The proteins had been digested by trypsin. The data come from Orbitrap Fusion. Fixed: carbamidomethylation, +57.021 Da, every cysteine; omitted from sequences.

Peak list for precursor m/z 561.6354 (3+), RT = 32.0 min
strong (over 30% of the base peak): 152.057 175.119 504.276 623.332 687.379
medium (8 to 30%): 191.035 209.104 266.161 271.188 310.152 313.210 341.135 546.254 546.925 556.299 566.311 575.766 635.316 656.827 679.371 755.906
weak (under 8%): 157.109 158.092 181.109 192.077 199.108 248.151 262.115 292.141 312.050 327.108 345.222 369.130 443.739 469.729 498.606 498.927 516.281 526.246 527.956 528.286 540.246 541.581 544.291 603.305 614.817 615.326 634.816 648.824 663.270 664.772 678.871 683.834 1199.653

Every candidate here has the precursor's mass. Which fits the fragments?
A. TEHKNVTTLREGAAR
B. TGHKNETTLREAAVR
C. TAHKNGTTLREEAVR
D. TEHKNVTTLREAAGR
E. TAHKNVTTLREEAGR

Best fit: C
Matched b and y ions: 1 for A, 2 for B, 8 for C, 1 for D and 6 for E.

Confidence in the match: high, 99%
Peak annotations:
175.12: y_1
345.22: y_3
603.31: y_5
566.31: y_10^2+
623.33: y_11^2+
687.38: y_12^2+
755.91: y_13^2+
504.28: y_13^3+
527.96: y_14^3+
310.15: b_3
157.11: y_1-H2O
158.09: y_1-NH3
614.82: y_11-NH3^2+
678.87: y_12-NH3^2+
292.14: b_3-H2O
528.29: y_14^3+ isotope